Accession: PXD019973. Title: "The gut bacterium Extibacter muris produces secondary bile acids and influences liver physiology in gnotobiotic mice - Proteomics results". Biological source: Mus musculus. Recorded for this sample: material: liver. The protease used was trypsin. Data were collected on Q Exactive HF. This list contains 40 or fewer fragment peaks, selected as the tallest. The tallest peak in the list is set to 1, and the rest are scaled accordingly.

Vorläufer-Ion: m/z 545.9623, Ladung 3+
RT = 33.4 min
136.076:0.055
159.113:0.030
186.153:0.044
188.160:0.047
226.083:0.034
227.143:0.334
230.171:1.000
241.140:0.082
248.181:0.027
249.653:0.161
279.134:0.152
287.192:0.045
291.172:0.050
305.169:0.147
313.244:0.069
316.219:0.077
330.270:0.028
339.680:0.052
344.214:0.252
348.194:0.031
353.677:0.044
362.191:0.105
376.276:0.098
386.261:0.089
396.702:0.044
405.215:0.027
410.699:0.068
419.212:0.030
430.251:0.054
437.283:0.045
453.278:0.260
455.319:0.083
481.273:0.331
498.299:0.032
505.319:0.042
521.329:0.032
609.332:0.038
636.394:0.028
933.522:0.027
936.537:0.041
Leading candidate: (tmt)-GGHQNNYK(tmt)PY
Match confidence: 99%
Modified residues: a TMT 6/10/11-plex tag on the N-terminus and a TMT 6/10/11-plex tag on K8
Theoretical neutral mass: 1634.8571 Da
Explained intensity: 67%
Backbone bonds with an ion: 8 of 9
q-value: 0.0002
Organism: Mus musculus
Fragment annotation:
- 136.076: immonium Y
- 230.171: intact tag
- 241.140: b3²⁺
- 279.134: y2
- 287.192: b1
- 305.169: b4²⁺
- 316.219: a2
- 344.214: b2
- 353.677: b5-NH3²⁺
- 362.191: b5²⁺
- 410.699: b6-NH3²⁺
- 419.212: b6²⁺
- 453.278: a3
- 455.319: int. K(tmt)P
- 481.273: b3
- 521.329: int. YK(tmt)
- 609.332: b4
- 636.394: y3